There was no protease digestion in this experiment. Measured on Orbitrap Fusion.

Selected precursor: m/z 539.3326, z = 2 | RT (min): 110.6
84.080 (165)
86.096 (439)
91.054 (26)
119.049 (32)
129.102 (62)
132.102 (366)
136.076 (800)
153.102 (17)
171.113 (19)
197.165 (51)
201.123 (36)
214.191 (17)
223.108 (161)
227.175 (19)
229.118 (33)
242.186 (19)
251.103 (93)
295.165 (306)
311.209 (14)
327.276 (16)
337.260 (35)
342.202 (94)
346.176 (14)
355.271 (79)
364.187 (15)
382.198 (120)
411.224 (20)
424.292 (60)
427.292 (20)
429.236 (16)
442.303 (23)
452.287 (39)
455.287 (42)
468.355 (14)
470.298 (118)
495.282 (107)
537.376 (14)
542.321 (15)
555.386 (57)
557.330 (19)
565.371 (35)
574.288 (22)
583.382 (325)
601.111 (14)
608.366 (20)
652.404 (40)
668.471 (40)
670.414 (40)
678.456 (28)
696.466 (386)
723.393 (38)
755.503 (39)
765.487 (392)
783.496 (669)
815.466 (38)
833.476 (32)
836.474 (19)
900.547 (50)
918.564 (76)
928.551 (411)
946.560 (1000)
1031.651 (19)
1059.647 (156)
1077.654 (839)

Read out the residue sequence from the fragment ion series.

The precursor at m/z 539.3326, charge 2+, has a neutral mass of 1076.651 Da.

y ions, from the C-terminus, starting at water plus a proton (19.018):
y1 132.102: +113.084 = L/I
y2 295.165: +163.063 = Y
y3 382.198: +87.033 = S
y4 495.282: +113.084 = L/I
y5 608.366: +113.084 = L/I
y6 723.393: +115.027 = D
y7 836.474: +113.081 = L/I
Difference between MH+ and the last y ion: 241.18 = a gap consistent with K + L/I

b ladder, starting at 1.007 for a proton, read from the N-terminus:
b2 242.186: +241.179 = a gap consistent with K + L/I
b3 355.271: +113.085 = L/I
b4 470.298: +115.027 = D
b5 583.382: +113.084 = L/I
b6 696.466: +113.084 = L/I
b7 783.496: +87.030 = S
b8 946.560: +163.064 = Y
(MH+ - H2O) less the final b ion: 113.09 = L/I

These singly charged ions give only part of the sequence: [241.179]LDLLSYL. Each L may be isoleucine.

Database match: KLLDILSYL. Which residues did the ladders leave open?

KL accounts for the 241.179 gap (calc. 241.179).
The peptide's calculated mass is 1076.648 Da.

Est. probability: 99%
Peak assignments:
m/z 946.560: b8+
m/z 1077.654: p+
m/z 136.076: Y immonium
m/z 783.496: b7+
m/z 86.096: L/I immonium
m/z 928.551: b8-H2O+
m/z 765.487: b7-H2O+
m/z 696.466: b6+
m/z 132.102: y1+
m/z 583.382: b5+
m/z 295.165: y2+
m/z 84.080: K-NH3 immonium
m/z 223.108: SY-CO internal
m/z 382.198: y3+
m/z 470.298: b4+
m/z 495.282: y4+
m/z 342.202: LLD internal
m/z 251.103: SY internal
m/z 355.271: b3+
m/z 918.564: a8+
m/z 555.386: a5+
m/z 455.287: LLDI internal
m/z 668.471: a6+
m/z 755.503: a7+
m/z 452.287: b4-H2O+
m/z 723.393: y6+
m/z 201.123: LS internal
m/z 565.371: b5-H2O+
m/z 337.260: b3-H2O+
m/z 229.118: LD internal
m/z 678.456: b6-H2O+
m/z 442.303: a4+
m/z 608.366: y5+
m/z 242.186: b2+
m/z 227.175: LL internal
m/z 836.474: y7+
m/z 214.191: a2+
m/z 429.236: DILS internal
m/z 327.276: a3+
m/z 364.187: y3-H2O+